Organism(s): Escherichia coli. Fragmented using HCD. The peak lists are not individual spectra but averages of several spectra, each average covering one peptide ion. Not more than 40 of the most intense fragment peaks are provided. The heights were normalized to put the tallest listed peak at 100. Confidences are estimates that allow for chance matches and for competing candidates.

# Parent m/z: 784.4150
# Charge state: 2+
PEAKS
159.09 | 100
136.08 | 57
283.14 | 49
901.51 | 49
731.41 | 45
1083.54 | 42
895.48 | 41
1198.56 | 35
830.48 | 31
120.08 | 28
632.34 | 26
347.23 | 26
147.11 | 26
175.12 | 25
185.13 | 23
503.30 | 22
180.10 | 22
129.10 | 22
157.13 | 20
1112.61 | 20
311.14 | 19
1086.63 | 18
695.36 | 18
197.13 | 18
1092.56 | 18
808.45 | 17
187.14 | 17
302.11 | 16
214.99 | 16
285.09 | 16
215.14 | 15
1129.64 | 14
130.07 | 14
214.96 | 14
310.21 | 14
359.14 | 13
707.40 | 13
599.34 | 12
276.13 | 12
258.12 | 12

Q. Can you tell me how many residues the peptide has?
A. 13 residues long.

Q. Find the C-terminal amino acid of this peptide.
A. It is arginine (R).

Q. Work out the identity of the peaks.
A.
y1 +R	175.12
y4 +SIQ	503.30
y5 +E	632.34
y6 +V	731.41
y7 +V	830.48
y8 +A	901.51
y10 +GK[Carbamyl]	1129.64
b2 +YF	311.14
y10-NH3	1112.61
a2	283.14
imm(F)	120.08
imm(Y)	136.08

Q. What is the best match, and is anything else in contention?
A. YFQGK[Carbamyl]AVVESIQR
Estimated probability: 0.95